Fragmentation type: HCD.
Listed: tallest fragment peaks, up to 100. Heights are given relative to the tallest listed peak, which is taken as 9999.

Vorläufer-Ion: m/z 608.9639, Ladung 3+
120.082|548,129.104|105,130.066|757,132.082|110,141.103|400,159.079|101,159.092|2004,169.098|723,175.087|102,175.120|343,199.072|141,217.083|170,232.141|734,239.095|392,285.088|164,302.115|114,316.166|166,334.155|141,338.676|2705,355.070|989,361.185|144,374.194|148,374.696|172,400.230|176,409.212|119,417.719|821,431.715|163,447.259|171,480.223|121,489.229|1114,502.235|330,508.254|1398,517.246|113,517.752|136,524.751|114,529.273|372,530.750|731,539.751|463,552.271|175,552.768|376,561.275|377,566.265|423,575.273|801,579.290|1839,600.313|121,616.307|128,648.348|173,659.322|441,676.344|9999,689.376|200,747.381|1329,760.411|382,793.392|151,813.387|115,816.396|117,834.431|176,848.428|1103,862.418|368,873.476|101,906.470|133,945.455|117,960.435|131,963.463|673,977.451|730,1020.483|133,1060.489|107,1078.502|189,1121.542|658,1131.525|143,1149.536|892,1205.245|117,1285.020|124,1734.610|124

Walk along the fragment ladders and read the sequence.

For the precursor at m/z 608.9639 in charge state 3+, the neutral mass is 1823.870 Da.

Take water plus a proton (19.018) as the start and read the y series from the C-terminus:
y1 175.120: +156.102 = R
y2 232.141: +57.021 = G
y3 361.185: +129.044 = E
y4 508.254: +147.069 = F
y5 579.290: +71.036 = A
y7 747.381: +168.091 = a gap, perhaps A + P
y8 848.428: +101.047 = T
y9 963.463: +115.035 = D
Intact peptide (MH+) less the final y ion: 861.41 = a gap that this step does not resolve

b ladder as read from the N-terminus, with a proton (1.007) as the base:
b ion 400.230: +399.223 = a gap that this step does not resolve
b ion 529.273: +129.043 = E
b ion 676.344: +147.071 = F
b ion 862.418: +186.074 = W
b ion 977.451: +115.033 = D
b ion 1078.502: +101.051 = T
b ion 1149.536: +71.034 = A

The complement of y 579.290 lies 97.06 from b 1149.536: P

So far the sequence reads {399.223}EFWDTAPAFEGR, with masses in place of the unread parts.

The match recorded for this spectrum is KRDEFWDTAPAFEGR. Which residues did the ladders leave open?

399.223 = KRD (calculated 399.223)
Calculated mass 1823.859 Da; observed 1823.870 Da.

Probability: 99%
Ion assignments:
| m/z | ion |
|---|---|
| 175.12 | y(1) |
| 232.14 | y(2) |
| 361.19 | y(3) |
| 508.25 | y(4) |
| 579.29 | y(5) |
| 747.38 | y(7) |
| 374.19 | y(7)(2+) |
| 848.43 | y(8) |
| 963.46 | y(9) |
| 400.23 | b(3) |
| 529.27 | b(4) |
| 676.34 | b(5) |
| 338.68 | b(5)(2+) |
| 862.42 | b(6) |
| 431.72 | b(6)(2+) |
| 977.45 | b(7) |
| 489.23 | b(7)(2+) |
| 1078.50 | b(8) |
| 539.75 | b(8)(2+) |
| 1149.54 | b(9) |
| 575.27 | b(9)(2+) |
| 659.32 | b(11)(2+) |
| 561.28 | y(5)-18 |
| 945.46 | y(9)-18 |
| 480.22 | b(7)-18(2+) |
| 1060.49 | b(8)-18 |
| 530.75 | b(8)-18(2+) |
| 1131.53 | b(9)-18 |
| 566.27 | b(9)-18(2+) |
| 648.35 | a(5) |
| 834.43 | a(6) |
| 1121.54 | a(9) |
| 141.10 | int(AP-28) |
| 169.10 | int(AP) |
| 199.07 | int(DT-18) |
| 217.08 | int(DT) |
| 302.12 | int(WD) |
| 316.17 | int(PAF) |
| 334.16 | int(FW) |
| 502.24 | int(PAFEG) |
| 120.08 | immonium F |
| 159.09 | immonium W |